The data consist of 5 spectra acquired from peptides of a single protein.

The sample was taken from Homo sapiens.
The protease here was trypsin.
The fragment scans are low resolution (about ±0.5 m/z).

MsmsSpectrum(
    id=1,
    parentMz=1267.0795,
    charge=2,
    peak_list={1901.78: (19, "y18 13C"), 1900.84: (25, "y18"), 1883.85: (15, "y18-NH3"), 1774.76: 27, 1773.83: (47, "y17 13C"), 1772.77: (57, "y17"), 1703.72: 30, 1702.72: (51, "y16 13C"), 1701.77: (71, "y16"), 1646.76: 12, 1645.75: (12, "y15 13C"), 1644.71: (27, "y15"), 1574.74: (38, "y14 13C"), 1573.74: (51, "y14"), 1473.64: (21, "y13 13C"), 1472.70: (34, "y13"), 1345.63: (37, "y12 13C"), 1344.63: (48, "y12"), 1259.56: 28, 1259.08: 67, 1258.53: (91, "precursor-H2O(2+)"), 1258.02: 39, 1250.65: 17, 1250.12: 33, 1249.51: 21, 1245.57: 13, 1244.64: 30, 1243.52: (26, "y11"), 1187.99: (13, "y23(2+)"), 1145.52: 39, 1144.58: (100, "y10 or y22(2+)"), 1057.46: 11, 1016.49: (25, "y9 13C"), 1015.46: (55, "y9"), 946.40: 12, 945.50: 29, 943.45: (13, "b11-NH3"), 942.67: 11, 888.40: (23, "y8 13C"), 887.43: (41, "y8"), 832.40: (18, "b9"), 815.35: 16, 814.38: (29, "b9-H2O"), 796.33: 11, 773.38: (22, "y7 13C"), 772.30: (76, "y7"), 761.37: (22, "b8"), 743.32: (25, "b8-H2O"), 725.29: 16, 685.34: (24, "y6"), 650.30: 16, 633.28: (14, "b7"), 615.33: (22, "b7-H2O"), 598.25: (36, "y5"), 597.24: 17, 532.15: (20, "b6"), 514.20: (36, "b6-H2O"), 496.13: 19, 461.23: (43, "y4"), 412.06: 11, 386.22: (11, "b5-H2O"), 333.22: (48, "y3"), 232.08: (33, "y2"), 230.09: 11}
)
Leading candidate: TGSGTQTQAGATQTVEQDSSHQTGR - 0.99

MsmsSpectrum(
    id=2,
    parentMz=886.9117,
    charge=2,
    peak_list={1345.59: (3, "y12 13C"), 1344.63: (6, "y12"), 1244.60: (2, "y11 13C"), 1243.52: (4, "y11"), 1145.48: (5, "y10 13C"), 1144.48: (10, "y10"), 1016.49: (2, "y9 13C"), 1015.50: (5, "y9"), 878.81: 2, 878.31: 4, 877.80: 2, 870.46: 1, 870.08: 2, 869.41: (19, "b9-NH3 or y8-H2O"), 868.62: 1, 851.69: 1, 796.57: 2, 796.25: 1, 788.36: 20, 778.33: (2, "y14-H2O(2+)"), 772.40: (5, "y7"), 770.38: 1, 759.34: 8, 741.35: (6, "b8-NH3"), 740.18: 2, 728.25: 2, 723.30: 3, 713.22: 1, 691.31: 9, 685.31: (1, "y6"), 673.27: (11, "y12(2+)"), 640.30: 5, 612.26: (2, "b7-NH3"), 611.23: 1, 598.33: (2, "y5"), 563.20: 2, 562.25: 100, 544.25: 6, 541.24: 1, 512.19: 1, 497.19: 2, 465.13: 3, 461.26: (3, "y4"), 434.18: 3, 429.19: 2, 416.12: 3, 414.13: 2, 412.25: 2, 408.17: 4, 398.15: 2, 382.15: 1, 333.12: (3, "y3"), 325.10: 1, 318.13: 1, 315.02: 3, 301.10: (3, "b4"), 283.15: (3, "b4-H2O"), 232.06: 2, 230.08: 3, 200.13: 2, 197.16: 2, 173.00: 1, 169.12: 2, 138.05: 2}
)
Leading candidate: AGATQTVEQDSSHQTGR - 0.99

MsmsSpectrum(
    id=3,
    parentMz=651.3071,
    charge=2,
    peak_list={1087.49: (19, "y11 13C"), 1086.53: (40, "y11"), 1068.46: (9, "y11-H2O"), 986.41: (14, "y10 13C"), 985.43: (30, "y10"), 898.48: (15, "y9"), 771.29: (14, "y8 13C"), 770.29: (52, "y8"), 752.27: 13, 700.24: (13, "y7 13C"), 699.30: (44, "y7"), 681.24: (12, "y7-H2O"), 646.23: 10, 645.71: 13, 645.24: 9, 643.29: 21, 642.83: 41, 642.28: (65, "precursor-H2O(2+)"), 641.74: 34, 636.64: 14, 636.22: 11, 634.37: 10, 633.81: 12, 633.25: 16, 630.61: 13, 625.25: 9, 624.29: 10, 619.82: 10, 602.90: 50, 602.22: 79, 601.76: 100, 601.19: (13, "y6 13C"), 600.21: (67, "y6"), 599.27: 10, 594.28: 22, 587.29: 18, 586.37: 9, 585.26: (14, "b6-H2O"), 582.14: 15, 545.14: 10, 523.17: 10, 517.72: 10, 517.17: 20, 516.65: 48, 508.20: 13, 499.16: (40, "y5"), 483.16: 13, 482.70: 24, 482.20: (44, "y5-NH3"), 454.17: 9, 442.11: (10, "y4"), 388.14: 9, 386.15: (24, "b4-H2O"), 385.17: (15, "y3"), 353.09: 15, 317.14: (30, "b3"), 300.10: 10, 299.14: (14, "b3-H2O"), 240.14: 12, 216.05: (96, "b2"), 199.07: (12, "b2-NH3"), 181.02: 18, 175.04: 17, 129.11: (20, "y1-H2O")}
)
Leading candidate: SQTSQAVTGGHTQ - 0.99

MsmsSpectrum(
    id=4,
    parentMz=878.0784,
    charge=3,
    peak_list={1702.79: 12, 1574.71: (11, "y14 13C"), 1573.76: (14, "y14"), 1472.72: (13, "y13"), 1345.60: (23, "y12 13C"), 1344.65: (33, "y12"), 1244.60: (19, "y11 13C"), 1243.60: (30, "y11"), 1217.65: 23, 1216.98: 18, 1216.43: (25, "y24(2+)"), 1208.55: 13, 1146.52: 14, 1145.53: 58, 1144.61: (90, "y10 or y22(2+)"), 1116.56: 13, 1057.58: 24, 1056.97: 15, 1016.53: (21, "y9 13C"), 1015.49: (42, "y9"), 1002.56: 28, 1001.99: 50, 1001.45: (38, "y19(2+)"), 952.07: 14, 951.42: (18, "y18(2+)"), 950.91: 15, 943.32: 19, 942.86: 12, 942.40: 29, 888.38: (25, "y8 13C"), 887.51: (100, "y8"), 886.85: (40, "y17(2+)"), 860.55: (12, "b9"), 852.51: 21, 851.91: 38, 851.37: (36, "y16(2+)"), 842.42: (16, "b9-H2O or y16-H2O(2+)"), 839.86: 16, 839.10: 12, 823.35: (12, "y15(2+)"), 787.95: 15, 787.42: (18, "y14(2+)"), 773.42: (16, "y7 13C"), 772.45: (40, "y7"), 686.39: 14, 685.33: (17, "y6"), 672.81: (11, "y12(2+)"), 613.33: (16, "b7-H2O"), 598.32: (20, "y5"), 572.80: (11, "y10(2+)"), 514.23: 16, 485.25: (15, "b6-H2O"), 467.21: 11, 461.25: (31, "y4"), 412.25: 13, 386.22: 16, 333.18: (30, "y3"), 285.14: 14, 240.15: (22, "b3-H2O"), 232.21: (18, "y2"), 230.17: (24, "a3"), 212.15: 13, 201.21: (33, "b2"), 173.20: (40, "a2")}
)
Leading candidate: VTGSGTQTQAGATQTVEQDSSHQTGR - 0.99

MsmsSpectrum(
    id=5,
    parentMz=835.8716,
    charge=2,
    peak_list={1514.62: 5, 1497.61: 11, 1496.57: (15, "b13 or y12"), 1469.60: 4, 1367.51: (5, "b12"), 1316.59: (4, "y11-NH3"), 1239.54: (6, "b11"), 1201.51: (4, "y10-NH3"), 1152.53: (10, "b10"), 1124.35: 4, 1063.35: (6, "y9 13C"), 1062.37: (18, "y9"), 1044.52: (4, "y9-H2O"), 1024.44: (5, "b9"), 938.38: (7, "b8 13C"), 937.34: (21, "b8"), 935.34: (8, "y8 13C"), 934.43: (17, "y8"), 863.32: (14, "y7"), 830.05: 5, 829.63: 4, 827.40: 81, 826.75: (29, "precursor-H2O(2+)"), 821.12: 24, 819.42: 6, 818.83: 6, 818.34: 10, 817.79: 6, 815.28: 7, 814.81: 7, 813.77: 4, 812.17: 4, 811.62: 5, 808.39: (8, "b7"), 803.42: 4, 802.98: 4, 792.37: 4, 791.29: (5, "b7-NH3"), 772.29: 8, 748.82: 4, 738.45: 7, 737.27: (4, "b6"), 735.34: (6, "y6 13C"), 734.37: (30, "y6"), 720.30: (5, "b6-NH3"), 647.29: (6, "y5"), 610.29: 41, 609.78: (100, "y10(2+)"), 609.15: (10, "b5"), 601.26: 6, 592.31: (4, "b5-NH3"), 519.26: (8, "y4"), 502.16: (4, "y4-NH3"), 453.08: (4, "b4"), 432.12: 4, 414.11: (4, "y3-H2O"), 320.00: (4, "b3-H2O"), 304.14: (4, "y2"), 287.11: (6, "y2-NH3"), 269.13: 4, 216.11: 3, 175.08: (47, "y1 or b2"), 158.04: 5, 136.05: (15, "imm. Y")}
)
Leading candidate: SSYDRQAESQSQER - 0.99

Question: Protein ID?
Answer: Cornulin (CRNN, Q9UBG3).

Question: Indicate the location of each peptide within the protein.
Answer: SSYDRQAESQSQER (165-178), VTGSGTQTQAGATQTVEQDSSHQTGR (227-252), TGSGTQTQAGATQTVEQDSSHQTGR (228-252), AGATQTVEQDSSHQTGR (236-252), SQTSQAVTGGHTQ (336-348).

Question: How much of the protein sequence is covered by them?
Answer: 11% (53 of 495 residues).